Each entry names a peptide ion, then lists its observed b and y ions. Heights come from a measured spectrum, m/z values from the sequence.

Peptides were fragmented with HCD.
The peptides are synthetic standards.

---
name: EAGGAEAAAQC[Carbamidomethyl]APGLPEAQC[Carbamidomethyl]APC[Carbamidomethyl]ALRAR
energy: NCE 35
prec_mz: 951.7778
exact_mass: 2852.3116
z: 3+
mass_to_charge: [175.12, 201.09, 246.16, 258.11, 315.13, 386.17, 422.23, 515.21, 586.25, 601.80, 637.32, 750.36, 835.42, 843.46, 883.94, 914.50, 919.46, 999.48, 1063.51, 1074.53, 1099.02, 1134.54, 1170.06, 1202.59, 1234.58, 1273.63, 1327.12, 1499.72]
ab: [39, 46, 10, 13, 25, 29, 9, 6, 11, 6, 34, 57, 8, 21, 100, 5, 35, 48, 35, 7, 60, 40, 29, 7, 15, 7, 6, 12]
ann: ["y1", "b2", "y2", "b3", "b4", "b5", "y7^2+", "b6", "b7", "y10^2+", "y11^2+", "y13^2+", "y15^2+", "y7", "y16^2+", "y8", "y17^2+", "y18^2+", "y19^2+", "y9", "y20^2+", "y21^2+", "y22^2+", "y10", "y23^2+", "y11", "y26^2+", "y13"]

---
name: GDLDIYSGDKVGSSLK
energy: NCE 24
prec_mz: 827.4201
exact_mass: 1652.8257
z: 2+
mass_to_charge: [147.11, 286.14, 401.17, 491.28, 514.25, 570.80, 627.34, 677.31, 684.85, 741.40, 821.37, 890.49, 977.53, 1140.59]
ab: [30, 20, 82, 24, 30, 25, 43, 34, 26, 67, 77, 31, 62, 100]
ann: ["y1", "b3", "b4", "y5", "b5", "y11^2+", "y12^2+", "b6", "y13^2+", "y14^2+", "b8", "y9", "y10", "y11"]

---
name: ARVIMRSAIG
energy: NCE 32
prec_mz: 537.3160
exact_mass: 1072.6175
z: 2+
mass_to_charge: [189.12, 228.15, 364.22, 407.74, 443.26, 499.80, 501.80, 571.34, 634.33, 747.42, 846.49]
ab: [33, 18, 31, 11, 25, 39, 12, 11, 37, 62, 100]
ann: ["y2", "b2", "b6^2+", "b7^2+", "b8^2+", "b9^2+", "y9^2+", "b5", "y6", "y7", "y8"]

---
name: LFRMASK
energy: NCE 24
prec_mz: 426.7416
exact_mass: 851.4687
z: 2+
mass_to_charge: [147.11, 234.14, 261.16, 274.65, 305.18, 310.17, 353.69, 370.20, 417.26, 436.22, 548.30, 592.32, 619.34, 706.37, 739.39]
ab: [52, 31, 6, 1, 6, 2, 3, 18, 12, 7, 9, 28, 58, 100, 39]
ann: ["y1", "y2", "b2", "b4^2+", "y3", "b5^2+", "b6^2+", "y6^2+", "b3", "y4", "b4", "y5", "b5", "b6", "y6"]

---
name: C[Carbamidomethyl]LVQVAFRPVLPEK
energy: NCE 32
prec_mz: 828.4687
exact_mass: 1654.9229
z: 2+
mass_to_charge: [147.11, 274.12, 276.16, 373.21, 501.25, 600.32, 682.41, 974.52, 985.58, 1056.62, 1155.69, 1283.73, 1283.75, 1382.82]
ab: [27, 67, 12, 73, 19, 10, 16, 12, 17, 77, 47, 100, 100, 32]
ann: ["y1", "b2", "y2", "y3", "b4", "b5", "y6", "b8", "y8", "y9", "y10", "b11", "y11", "y12"]

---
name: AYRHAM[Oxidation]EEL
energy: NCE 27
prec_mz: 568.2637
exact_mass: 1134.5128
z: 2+
mass_to_charge: [132.10, 235.11, 261.14, 264.64, 300.16, 373.67, 390.19, 391.21, 438.20, 451.21, 502.72, 528.27, 532.75, 537.22, 599.30, 608.26, 745.32, 746.34, 875.38, 901.42, 1004.43, 1064.48]
ab: [5, 1, 2, 1, 2, 15, 2, 9, 34, 1, 100, 10, 2, 3, 15, 1, 4, 12, 8, 3, 6, 1]
ann: ["y1", "b2", "y2", "b4^2+", "b5^2+", "b6^2+", "y3", "b3", "b7^2+", "y7^2+", "b8^2+", "b4", "y8^2+", "y4", "b5", "y5", "y6", "b6", "b7", "y7", "b8", "y8"]

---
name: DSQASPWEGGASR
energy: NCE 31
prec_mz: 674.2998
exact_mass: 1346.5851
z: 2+
mass_to_charge: [175.12, 203.07, 262.15, 331.12, 333.19, 381.68, 390.21, 402.16, 430.21, 447.23, 473.72, 489.19, 576.27, 762.35, 859.41, 946.44, 1017.47]
ab: [5, 5, 2, 14, 1, 1, 2, 16, 11, 20, 3, 6, 11, 7, 100, 44, 26]
ann: ["y1", "b2", "y2", "b3", "y3", "y7^2+", "y4", "b4", "y8^2+", "y5", "y9^2+", "b5", "y6", "y7", "y8", "y9", "y10"]

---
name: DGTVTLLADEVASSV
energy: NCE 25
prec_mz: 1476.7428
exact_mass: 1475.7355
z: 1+
mass_to_charge: [474.22, 587.30, 700.39, 771.42, 777.36, 886.45, 890.45, 1003.53, 1015.49, 1104.58, 1114.56, 1185.60, 1272.63]
ab: [7, 30, 48, 59, 4, 43, 15, 6, 100, 6, 94, 56, 18]
ann: ["b5", "b6", "b7", "b8", "y8", "b9", "y9", "y10", "b10", "y11", "b11", "b12", "b13"]